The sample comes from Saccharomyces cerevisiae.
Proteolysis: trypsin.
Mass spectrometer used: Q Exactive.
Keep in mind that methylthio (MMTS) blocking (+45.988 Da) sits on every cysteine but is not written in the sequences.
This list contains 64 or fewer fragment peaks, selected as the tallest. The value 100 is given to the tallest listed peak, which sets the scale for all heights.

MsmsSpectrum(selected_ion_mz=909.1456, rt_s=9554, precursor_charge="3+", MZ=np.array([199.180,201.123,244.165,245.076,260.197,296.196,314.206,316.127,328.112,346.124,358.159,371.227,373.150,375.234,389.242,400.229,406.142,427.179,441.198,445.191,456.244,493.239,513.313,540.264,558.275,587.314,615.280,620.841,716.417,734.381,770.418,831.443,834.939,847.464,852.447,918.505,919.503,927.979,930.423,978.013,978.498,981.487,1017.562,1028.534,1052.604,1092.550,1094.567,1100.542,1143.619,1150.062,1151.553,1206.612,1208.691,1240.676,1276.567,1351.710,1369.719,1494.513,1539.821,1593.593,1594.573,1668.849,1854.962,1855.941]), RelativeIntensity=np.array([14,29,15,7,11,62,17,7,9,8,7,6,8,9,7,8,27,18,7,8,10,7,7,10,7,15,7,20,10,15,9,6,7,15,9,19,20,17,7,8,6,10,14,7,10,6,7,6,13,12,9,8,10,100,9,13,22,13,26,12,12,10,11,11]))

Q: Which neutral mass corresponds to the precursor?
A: Neutral mass = 3 × (m/z − 1.00728) = 2724.415 Da.

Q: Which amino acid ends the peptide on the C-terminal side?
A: Residue: lysine (K).

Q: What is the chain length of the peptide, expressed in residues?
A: It has 24 residues.

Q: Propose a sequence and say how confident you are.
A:
1. LSIIDETVWEGIEPPSKDVLDELK	99%

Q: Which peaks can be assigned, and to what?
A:
* 201.12 = b2
* 245.08 = internal DE
* 260.20 = y2
* 296.20 = b3-18
* 314.21 = b3
* 316.13 = internal WE
* 328.11 = internal DET-18
* 346.12 = internal DET
* 358.16 = internal IDE
* 371.23 = y3-18
* 373.15 = internal WEG
* 389.24 = y3
* 445.19 = internal DETV
* 620.84 = y11^2
* 716.42 = y6
* 770.42 = y14^2
* 831.44 = y7
* 834.94 = y15^2
* 927.98 = y16^2
* 1092.55 = y19^2
* 1143.62 = y10
* 1150.06 = y20^2
* 1206.61 = y21^2
* 1240.68 = y11
* 1351.71 = y12-18
* 1369.72 = y12
* 1539.82 = y14
* 1668.85 = y15
* 1854.96 = y16

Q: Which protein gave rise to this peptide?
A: Eukaryotic translation initiation factor 2 subunit alpha (SUI2, P20459), residues 147 to 170.